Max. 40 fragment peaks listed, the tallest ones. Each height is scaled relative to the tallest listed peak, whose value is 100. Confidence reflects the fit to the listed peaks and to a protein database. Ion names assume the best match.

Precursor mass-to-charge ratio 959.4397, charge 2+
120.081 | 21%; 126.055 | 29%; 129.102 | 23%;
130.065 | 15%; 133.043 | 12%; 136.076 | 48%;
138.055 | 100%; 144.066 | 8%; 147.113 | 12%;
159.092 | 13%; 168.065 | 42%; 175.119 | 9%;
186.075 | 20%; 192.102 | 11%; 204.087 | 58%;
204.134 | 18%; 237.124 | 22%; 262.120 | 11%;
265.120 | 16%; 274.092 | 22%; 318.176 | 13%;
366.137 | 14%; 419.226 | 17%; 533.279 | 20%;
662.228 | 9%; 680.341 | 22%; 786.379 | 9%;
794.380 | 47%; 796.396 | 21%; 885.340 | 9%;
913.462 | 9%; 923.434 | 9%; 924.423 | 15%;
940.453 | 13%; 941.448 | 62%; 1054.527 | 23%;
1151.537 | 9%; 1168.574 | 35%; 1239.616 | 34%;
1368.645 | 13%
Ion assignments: 147.113 = y1 +K; 204.134 = y2 +G; 318.176 = y3 +N; 419.226 = y4 +T; 680.341 = y6 +FN; 794.380 = y7 +N; 941.448 = y8 +F; 1054.527 = y9 +L; 1168.574 = y10 +N; 1239.616 = y11 +A; 1368.645 = y12 +E; 265.120 = b2 +YT; 129.102 = y1-H2O; 923.434 = y8-H2O; 924.423 = y8-NH3; 1151.537 = y10-NH3; 237.124 = a2; 262.120 = internal FN; 120.081 = immonium F; 136.076 = immonium Y
Sequence: YTGNNEANLFNFNTNGK (near certain, 99%)
Molecular formula: C83H120N24O29 | Monoisotopic mass: 1916.8653 Da | Explained intensity: 51% | Bond coverage: 12 of 16 | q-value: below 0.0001 | Neutral mass: 1916.865 Da | Residues the ladder does not order: Y1-T2, G3-N5, F12-N13

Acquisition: Biological source: Dicentrarchus labrax. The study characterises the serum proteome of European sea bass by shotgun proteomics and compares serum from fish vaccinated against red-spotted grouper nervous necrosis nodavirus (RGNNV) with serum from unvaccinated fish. Sample conditions: material: blood serum. Peptides were produced with trypsin as the protease. MS used: Orbitrap Exploris 480.